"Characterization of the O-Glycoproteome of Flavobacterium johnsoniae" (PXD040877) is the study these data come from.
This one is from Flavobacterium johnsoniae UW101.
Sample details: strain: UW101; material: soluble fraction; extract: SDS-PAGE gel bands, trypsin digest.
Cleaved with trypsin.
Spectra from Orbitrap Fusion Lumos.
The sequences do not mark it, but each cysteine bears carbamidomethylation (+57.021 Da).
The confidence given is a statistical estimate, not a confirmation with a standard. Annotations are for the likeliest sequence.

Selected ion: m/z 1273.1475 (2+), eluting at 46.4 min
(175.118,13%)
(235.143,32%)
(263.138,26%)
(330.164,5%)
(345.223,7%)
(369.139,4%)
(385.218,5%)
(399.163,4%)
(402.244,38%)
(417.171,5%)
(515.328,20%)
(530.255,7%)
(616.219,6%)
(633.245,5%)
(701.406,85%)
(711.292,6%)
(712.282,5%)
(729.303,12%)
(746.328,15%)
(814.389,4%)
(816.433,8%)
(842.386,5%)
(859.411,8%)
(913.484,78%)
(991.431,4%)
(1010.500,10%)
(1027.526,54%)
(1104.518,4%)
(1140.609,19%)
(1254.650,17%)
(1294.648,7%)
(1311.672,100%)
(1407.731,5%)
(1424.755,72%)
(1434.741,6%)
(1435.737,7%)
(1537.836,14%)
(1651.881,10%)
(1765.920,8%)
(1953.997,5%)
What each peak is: 175.12 [y1 +R], 345.22 [y3 +GI], 402.24 [y4 +G], 515.33 [y5 +I], 701.41 [y6 +W], 816.43 [y7 +D], 913.48 [y8 +P], 1027.53 [y9 +N], 1140.61 [y10 +I], 1254.65 [y11 +N], 1311.67 [y12 +G], 1424.76 [y13 +I], 1537.84 [y14 +I], 1651.88 [y15 +N], 1765.92 [y16 +N], 1954.00 [y18 +ST], 263.14 [b2 +YV], 385.22 [y4-NH3], 1010.50 [y9-NH3], 1294.65 [y12-NH3], 1407.73 [y13-NH3], 991.43 [b9-NH3], 1104.52 [b10-NH3], 235.14 [a2], 330.16 [int(IN[Deamidated]T)], 399.16 [int(PDW)], 417.17 [int(STNN)]
Candidate sequences:
1. YVIN[Deamidated]TSTNNIIGNINPDWIGGIR [strong]
Formula: C113H177N31O36
Calculated mass: 2544.2973 Da
Matched intensity: 88%
Bond coverage: 17 of 22
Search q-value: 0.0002
From protein: SusC-like TonB-dependent receptor (Fjoh_0403, A5FMY7)
Residues: 882-904
Organism: Flavobacterium johnsoniae
Neutral mass: 2544.280 Da
Order not shown by the fragments: Y1-V2, I3-T5, S6-T7, G21-I22